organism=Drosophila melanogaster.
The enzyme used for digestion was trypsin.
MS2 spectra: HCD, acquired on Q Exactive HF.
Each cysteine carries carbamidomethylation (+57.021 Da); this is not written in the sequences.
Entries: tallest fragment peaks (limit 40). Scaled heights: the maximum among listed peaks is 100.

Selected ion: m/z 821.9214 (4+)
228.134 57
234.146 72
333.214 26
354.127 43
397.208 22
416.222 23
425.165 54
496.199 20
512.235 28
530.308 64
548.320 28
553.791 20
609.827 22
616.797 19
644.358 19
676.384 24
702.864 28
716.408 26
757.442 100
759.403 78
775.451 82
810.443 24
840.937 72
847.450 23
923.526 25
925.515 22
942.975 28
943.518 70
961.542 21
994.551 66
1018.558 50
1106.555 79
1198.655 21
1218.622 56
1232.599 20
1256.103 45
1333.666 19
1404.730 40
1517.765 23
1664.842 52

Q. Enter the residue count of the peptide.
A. The peptide has 30 residues.

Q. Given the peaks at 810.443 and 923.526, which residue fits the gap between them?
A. That is a gap of 113.083, so it matches leucine or isoleucine (L/I) (residue mass 113.084).

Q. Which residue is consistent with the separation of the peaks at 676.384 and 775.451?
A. A gap of 99.067 fits valine (V), residue mass 99.068.

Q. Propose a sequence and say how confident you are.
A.
1) INPLHTVPALDDNGFYLADSHAINSYLVSK, very strong, 99%

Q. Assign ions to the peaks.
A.
757.442  b7-H2O
775.451  b7
759.403  y14^2
234.146  y2
840.937  y15^2
943.518  b9
994.551  y9
228.134  b2
1404.730  y13
512.235  internal PALDD
702.864  y13^2
942.975  y17^2
548.320  internal PLHTV
333.214  y3
923.526  y8
810.443  y7
676.384  b6
1517.765  b28-NH3^2
925.515  b9-H2O
397.208  y7-NH3^2
609.827  y11^2
1333.666  y12

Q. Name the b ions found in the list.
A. b2, b6, b7 and b9.

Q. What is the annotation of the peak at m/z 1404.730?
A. The signal at m/z 1404.730 is annotated y13: the last 13 residues (ADSHAINSYLVSK), charge 1+.